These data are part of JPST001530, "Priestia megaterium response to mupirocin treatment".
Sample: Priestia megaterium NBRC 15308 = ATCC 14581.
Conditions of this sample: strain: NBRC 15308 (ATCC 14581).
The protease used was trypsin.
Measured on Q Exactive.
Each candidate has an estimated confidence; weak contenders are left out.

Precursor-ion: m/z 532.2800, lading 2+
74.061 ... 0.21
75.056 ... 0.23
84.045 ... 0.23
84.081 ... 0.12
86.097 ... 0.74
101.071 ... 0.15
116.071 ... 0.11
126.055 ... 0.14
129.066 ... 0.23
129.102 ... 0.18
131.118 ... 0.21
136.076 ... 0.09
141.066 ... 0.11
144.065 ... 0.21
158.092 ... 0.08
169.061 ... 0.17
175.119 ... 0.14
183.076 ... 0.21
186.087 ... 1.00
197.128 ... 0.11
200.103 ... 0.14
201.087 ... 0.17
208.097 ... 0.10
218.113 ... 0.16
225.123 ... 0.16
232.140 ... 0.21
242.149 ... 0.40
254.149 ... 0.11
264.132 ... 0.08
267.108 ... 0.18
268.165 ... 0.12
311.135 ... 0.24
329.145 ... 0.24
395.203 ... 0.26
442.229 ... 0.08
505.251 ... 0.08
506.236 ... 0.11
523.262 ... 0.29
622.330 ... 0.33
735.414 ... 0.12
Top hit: (ac)-TGQLVQYGR (0.99)
Formula: C46H74N14O15 | Calculated mass: 1062.5458 Da | Explained intensity: 69% | Bond coverage: 8 of 8 | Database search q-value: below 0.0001 | Source protein: DNA-directed RNA polymerase subunit beta (rpoB, A0A0B6AKT8) | Precursor neutral mass: 1062.545 Da | Residues whose order the peaks leave open: none
Marked peaks: 175.119 [y1+]; 232.140 [y2+]; 395.203 [y3+]; 523.262 [y4+]; 622.330 [y5+]; 735.414 [y6+]; 144.065 [b1+]; 201.087 [b2+]; 329.145 [b3+]; 442.229 [b4+]; 158.092 [y1-NH3+]; 505.251 [y4-H2O+]; 506.236 [y4-NH3+]; 183.076 [b2-H2O+]; 311.135 [b3-H2O+]; 116.071 [a1+]; 186.087 [int GQ]; 242.149 [int QL]; 74.061 [imm T]; 84.045 [imm Q-NH3]; 86.097 [imm L/I]; 101.071 [imm Q]; 136.076 [imm Y]